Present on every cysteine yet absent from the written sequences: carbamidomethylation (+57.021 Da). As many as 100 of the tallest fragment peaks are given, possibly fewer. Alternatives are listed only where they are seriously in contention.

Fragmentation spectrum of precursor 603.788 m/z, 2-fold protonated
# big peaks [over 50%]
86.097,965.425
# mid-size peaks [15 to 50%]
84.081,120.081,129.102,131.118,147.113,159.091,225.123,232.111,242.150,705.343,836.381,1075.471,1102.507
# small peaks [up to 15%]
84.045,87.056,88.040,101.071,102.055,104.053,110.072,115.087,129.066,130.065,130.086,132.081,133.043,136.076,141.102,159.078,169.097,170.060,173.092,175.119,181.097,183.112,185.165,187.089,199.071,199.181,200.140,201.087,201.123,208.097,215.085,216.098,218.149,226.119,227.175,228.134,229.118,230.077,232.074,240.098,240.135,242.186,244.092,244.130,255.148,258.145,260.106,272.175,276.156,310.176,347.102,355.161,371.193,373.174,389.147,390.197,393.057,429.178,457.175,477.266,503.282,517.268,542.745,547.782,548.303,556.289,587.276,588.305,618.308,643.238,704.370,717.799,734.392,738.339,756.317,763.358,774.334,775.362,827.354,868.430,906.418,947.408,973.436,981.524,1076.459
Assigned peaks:
m/z 84.045: Imm-E-H2O
m/z 84.081: Imm-K-NH3
m/z 86.097: Imm-L/I
m/z 87.056: Imm-N
m/z 88.040: Imm-D
m/z 101.071: Imm-Q
m/z 102.055: Imm-E
m/z 104.053: Imm-M
m/z 129.102: y1-H2O
m/z 130.086: y1-NH3
m/z 147.113: y1
m/z 200.140: int. LN-CO
m/z 201.123: int. DL-CO
m/z 216.098: int. NE-CO
m/z 225.123: b2-NH3
m/z 228.134: int. LN
m/z 229.118: int. DL
m/z 242.150: b2
m/z 244.092: int. NE
m/z 258.145: y2-H2O
m/z 276.156: y2
m/z 371.193: b3
m/z 373.174: y3-NH3
m/z 389.147: int. QEM
m/z 390.197: y3
m/z 503.282: y4
m/z 618.308: y5
m/z 705.343: y6
m/z 836.381: y7
m/z 947.408: y8-H2O
m/z 965.425: y8
m/z 1075.471: y9-H2O
m/z 1076.459: y9-NH3
Peptide: LQEMSDLNEK
Confidence: almost certain, 99%
Competing matches: none
Calculated monoisotopic mass: 1205.5598 Da | Bonds covered: 8 of 9 | Source protein: WH1 domain-containing protein (NEMVEDRAFT_v1g91920, A7RSE6) | Position in protein: 340-349 | Organism: Nematostella vectensis | Observed mass: 1205.561 Da | Order taken from the database: L1-Q2

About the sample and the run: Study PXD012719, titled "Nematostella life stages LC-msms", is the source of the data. Sample source (organism): Nematostella vectensis. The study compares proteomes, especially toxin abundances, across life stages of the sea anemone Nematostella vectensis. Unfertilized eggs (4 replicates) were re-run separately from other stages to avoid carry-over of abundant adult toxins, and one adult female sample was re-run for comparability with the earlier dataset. Enzymatic digestion was performed using trypsin. For these measurements the instrument was Q Exactive. Fragment m/z values are singly charged equivalents where a charge could be assigned, and as recorded otherwise.